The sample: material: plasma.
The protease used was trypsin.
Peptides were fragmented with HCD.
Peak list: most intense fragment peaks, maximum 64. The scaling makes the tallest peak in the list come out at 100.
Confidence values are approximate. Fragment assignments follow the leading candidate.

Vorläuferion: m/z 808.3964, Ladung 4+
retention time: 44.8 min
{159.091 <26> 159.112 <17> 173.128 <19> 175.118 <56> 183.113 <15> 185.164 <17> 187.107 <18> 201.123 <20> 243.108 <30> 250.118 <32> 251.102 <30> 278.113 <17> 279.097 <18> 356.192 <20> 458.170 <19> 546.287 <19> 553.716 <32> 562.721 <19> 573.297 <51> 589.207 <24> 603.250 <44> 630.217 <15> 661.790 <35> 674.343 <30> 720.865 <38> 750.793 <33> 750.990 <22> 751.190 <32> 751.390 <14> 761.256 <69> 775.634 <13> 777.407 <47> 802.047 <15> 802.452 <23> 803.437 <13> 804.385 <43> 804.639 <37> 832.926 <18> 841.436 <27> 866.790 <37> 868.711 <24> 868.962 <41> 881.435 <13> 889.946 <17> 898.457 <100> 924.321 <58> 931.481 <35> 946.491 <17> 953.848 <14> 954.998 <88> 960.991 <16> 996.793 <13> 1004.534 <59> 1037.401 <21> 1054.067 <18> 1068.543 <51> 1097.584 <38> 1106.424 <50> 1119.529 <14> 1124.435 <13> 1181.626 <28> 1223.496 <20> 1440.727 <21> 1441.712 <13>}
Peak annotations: 159.112 is internal SV-CO; 173.128 is internal LS-CO; 175.118 is y(1); 183.113 is internal LS-H2O; 187.107 is internal SV; 201.123 is internal LS; 243.108 is internal NQ; 251.102 is internal DY-CO; 279.097 is internal DY; 356.192 is internal LNQ; 458.170 is internal PC(+57.02)AE; 573.297 is y(5); 674.343 is y(6); 720.865 is y(12)²⁺; 761.256 is b(6); 777.407 is y(13)²⁺; 832.926 is y(14)-NH3²⁺; 841.436 is y(14)²⁺; 889.946 is y(15)-NH3²⁺; 898.457 is y(15)²⁺; 924.321 is b(7); 931.481 is y(8); 946.491 is y(16)-NH3²⁺; 954.998 is y(16)²⁺; 1004.534 is y(17)²⁺; 1037.401 is b(8); 1054.067 is y(18)²⁺; 1068.543 is y(9); 1097.584 is y(19)²⁺; 1106.424 is b(9)-H2O; 1124.435 is b(9); 1181.626 is y(10); 1223.496 is b(10); 1440.727 is y(12)
Top candidate: M(+57.02)PC(+57.02)AEDYLSVVLNQLC(+57.02)VLHEKTPVSDR (0.40); alternatively MPC(+57.02)AED(+57.02)YLSVVLNQLC(+57.02)VLHEKTPVSDR (0.25); alternatively MPC(+57.02)AE(+57.02)DYLSVVLNQLC(+57.02)VLHEKTPVSDR (0.20)
Positional isomers that this scan does not fully resolve.